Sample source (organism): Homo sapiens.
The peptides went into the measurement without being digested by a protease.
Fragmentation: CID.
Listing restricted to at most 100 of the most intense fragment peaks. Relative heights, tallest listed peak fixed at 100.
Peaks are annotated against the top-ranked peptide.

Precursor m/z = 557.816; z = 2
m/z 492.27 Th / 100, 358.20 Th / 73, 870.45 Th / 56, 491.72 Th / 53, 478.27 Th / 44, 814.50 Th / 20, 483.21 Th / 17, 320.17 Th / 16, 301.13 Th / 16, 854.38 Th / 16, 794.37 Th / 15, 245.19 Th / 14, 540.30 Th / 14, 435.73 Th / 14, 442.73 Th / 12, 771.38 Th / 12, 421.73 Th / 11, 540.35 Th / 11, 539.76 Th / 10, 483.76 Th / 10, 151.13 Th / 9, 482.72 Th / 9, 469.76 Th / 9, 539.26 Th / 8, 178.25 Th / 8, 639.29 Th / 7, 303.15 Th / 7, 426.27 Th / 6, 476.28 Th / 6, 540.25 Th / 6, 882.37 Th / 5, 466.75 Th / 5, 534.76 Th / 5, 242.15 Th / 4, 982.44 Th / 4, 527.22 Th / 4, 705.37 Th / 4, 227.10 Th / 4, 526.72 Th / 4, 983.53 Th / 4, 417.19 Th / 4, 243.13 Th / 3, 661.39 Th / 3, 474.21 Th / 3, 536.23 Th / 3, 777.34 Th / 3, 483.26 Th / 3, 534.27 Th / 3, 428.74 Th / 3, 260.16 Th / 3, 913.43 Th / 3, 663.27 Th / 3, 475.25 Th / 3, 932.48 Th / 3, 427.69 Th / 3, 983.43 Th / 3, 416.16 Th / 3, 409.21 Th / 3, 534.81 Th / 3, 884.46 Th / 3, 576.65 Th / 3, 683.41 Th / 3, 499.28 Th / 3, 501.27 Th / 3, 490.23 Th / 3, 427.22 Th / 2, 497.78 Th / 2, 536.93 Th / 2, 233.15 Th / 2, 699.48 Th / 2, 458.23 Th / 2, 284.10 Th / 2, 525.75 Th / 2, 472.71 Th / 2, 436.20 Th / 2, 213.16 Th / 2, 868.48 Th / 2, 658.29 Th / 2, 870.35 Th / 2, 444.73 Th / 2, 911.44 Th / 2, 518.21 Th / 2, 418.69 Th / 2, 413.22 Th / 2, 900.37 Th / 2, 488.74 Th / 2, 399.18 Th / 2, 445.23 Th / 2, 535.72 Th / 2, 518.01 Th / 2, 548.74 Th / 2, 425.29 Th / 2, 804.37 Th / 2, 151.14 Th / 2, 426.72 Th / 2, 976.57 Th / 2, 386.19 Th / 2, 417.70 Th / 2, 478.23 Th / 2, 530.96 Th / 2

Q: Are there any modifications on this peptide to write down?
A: No, none to report.

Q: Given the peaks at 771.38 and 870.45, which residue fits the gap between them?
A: The gap amounts to 99.07; the matching residue is valine (V) at residue mass 99.07.

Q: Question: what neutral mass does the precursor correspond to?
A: 1113.617 Da, i.e. (m/z − 1.00728) × 2.

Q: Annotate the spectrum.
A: y2 = 245.19, b2 = 301.13, b6(2+) = 386.19, b3 = 416.16, b7-H2O(2+) = 426.72, b7-NH3(2+) = 427.22, b7(2+) = 435.73, y8(2+) = 476.28, b8-H2O(2+) = 483.26, b8-NH3(2+) = 483.76, b8(2+) = 492.27, b4-NH3 = 527.22, b5 = 658.29, y6 = 699.48, b6 = 771.38, y7 = 814.50, b7 = 870.45, b8 = 983.53

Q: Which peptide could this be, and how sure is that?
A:
#1 YHDKNIVLL (confidence 99%)
Probable second peptide in the scan: YRFGDSQQL (2+, m/z 557.27): y2 = 260.16, b2 = 320.17, y4 = 475.25, b5 = 639.29, y7 = 794.37, b7 = 854.38, b8 = 982.44